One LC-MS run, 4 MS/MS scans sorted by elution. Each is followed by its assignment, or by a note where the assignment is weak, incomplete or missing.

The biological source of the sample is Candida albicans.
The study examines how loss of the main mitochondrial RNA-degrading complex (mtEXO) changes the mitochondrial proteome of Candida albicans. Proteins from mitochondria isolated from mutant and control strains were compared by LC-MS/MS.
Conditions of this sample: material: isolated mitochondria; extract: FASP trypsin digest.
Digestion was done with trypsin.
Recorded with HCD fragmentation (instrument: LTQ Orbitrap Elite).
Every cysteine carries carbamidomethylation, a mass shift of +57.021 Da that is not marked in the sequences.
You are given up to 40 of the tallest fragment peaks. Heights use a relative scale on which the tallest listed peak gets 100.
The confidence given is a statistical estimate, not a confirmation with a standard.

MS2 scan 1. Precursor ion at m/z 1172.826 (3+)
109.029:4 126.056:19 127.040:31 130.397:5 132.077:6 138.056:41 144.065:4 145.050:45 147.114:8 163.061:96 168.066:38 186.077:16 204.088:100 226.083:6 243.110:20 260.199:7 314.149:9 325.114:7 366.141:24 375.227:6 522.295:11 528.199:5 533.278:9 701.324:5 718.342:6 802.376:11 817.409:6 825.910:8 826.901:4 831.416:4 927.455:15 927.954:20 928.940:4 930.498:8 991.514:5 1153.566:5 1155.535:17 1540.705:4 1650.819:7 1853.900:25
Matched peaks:
147.11: y1 +K
260.20: y2 +I
375.23: y3 +D
522.30: y4 +F
243.11: b2 +NQ
314.15: b3 +A
701.32: b7
226.08: b2-NH3
138.06: HexNAc fragment oxonium
144.07: HexNAc fragment oxonium
168.07: HexNAc-2H2O oxonium
186.08: HexNAc-H2O oxonium
204.09: HexNAc oxonium
366.14: HexHexNAc oxonium
528.20: Hex2HexNAc oxonium
825.91: Y0^2
927.46: Y1^2
1650.82: Y0
1853.90: Y1
927.95: Y1^2+i
Peptide call: NQASSNVN(+1864.63)NTVFDIK with an M+1 precursor, 0.90
PTMs: an N-glycan of composition HexNAc2Hex9 on N8; Bonds covered: 7 of 14; Residues the ladder does not order: N1-Q2, S4-V7, N8-V11

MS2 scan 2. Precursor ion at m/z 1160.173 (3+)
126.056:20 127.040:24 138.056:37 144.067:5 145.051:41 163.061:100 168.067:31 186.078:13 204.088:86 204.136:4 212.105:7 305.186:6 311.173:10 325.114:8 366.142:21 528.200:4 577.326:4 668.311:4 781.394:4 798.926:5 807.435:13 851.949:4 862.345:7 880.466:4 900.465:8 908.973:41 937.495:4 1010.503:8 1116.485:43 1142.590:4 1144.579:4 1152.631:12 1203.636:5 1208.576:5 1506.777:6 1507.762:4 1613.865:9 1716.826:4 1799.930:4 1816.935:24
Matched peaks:
204.14: y2 +GK
305.19: y3 +T
212.11: b2 +NP
311.17: b3 +V
668.31: b6 +NNE
781.39: b7 +I
880.47: b8 +V
138.06: HexNAc fragment oxonium
144.07: HexNAc fragment oxonium
168.07: HexNAc-2H2O oxonium
186.08: HexNAc-H2O oxonium
204.09: HexNAc oxonium
366.14: HexHexNAc oxonium
528.20: Hex2HexNAc oxonium
807.44: Y0^2
908.97: Y1^2
1010.50: Y2^2
1613.87: Y0
1816.94: Y1
Peptide call: NPVNNEIVTN(+1864.63)LTTGK, 0.90
PTMs: an N-glycan of composition HexNAc2Hex9 on N10; Bonds covered: 7 of 14; Residues the ladder does not order: N1-P2, N4-E6, T9-T12, G14-K15

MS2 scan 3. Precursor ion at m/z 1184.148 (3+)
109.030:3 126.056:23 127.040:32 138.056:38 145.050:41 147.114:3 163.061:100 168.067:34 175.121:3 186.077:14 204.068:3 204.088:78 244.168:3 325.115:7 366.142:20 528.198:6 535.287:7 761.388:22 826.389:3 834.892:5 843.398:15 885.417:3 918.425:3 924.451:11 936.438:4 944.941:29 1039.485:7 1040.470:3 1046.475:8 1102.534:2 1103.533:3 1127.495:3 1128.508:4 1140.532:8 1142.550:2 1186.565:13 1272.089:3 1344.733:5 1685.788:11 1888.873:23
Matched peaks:
147.11: y1 +K
535.29: y5
761.39: y7 +PE
924.45: y8 +Y
1039.49: y9 +D
1140.53: y10 +T
138.06: HexNAc fragment oxonium
168.07: HexNAc-2H2O oxonium
186.08: HexNAc-H2O oxonium
204.09: HexNAc oxonium
366.14: HexHexNAc oxonium
528.20: Hex2HexNAc oxonium
843.40: Y0^2
944.94: Y1^2
1046.48: Y2^2
1127.50: Y3^2
1685.79: Y0
1888.87: Y1
Peptide call: FGVN(+1864.63)QTDYPEGPSFK, 0.90
PTMs: an N-glycan of composition HexNAc2Hex9 on N4; Bonds covered: 6 of 14; Residues the ladder does not order: F1-Q5, P9-E10, G11-F14

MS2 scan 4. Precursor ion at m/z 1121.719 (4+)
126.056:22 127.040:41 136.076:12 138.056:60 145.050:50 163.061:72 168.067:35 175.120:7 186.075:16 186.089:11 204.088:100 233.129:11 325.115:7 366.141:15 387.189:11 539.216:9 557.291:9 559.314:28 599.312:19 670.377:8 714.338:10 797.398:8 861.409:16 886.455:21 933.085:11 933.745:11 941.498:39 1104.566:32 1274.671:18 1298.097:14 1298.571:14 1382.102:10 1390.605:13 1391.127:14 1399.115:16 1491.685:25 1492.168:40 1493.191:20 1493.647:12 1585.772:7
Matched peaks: -
Peptide call: not identified